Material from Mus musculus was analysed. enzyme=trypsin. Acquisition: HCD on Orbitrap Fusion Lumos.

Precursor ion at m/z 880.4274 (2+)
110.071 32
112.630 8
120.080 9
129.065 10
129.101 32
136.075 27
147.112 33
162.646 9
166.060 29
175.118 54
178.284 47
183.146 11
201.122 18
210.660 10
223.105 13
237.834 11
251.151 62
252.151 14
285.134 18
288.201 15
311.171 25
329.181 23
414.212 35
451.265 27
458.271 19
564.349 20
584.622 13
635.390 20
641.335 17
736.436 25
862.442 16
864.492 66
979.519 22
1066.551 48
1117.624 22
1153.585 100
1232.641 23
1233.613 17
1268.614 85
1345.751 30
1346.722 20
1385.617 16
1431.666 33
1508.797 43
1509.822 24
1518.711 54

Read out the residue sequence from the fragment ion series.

The neutral mass of the precursor (m/z 880.4274, 2+) is 1758.840 Da.

y series, read from the C-terminus, starting from water plus a proton (19.018):
y1 175.118: +156.100 = R
y2 288.201: +113.083 = L/I
y3 451.265: +163.064 = Y
y4 564.349: +113.084 = L/I
y5 635.390: +71.041 = A
y6 736.436: +101.046 = T
y7 864.492: +128.056 = Q
y8 979.519: +115.027 = D
y9 1066.551: +87.032 = S
y10 1153.585: +87.034 = S
y11 1268.614: +115.029 = D
y12 1431.666: +163.052 = Y
y13 1518.711: +87.045 = S
Step from the final y ion to the whole peptide (MH+): 241.14 = a gap (could be L/I + Q, in either order)

In the b series, reading runs from the N-terminus and begins at a proton (1.007):
b ion 129.065: +128.058 = a gap (could be Q, or A + G, in either order)
b ion 329.181: +200.116 = a gap (could be L/I + S, or T + V, in either order)

The complement of y 1518.711 lies 113.08 from b 129.065: L/I

These steps get as far as <gap 128.058>LSYDSSDQTALYLR, leaving the gaps open. I and L are not distinguished.

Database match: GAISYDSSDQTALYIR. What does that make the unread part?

128.058 Da is GA, whose residues add up to 128.059.
Its calculated mass is 1758.842 Da, and the precursor gives 1758.840.

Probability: 99%
Assigned peaks:
- b2, 129.065
- imm(Y), 136.075
- y1, 175.118
- internal-IS, 201.122
- y2, 288.201
- b4-H2O, 311.171
- b4, 329.181
- y3, 451.265
- y4, 564.349
- y5, 635.390
- y6, 736.436
- y7, 864.492
- y8, 979.519
- y9, 1066.551
- y10, 1153.585
- y11, 1268.614
- y12, 1431.666
- y13, 1518.711